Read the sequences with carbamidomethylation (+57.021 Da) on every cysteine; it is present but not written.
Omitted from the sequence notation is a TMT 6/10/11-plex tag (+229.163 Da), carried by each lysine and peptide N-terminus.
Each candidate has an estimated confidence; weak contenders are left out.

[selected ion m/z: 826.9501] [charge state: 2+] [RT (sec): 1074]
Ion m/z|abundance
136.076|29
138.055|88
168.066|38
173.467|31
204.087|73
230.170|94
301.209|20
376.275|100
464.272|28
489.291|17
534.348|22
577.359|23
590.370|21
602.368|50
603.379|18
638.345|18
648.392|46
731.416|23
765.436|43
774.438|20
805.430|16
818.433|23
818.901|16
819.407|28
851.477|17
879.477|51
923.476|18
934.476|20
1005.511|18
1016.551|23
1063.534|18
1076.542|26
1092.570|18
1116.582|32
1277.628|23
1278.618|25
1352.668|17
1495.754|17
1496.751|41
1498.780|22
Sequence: AYLAAGGDDVDK, 0.99
Modified residues: only the fixed ones
Mass error: +2.0 ppm
Order not fixed by the main ion series: G6-D9, V10-D11
Assigned peaks: 376.275 is y1, 230.170 is cleaved tag, 648.392 is b4, 136.076 is Imm-Y, 464.272 is b2, 1076.542 is y9, 818.433 is parent-NH3(2+), 1277.628 is b11, 577.359 is b3, 590.370 is y3, 934.476 is y7, 301.209 is b1, 1063.534 is b9, 1005.511 is y8, 1352.668 is y11

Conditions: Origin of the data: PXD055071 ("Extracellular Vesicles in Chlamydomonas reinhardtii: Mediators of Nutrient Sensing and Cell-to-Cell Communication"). The sample comes from Chlamydomonas reinhardtii. Sample details: material: extracellular vesicles from culture medium. Enzymatic digestion was performed using trypsin. Instrument = Orbitrap Fusion; fragmentation = HCD.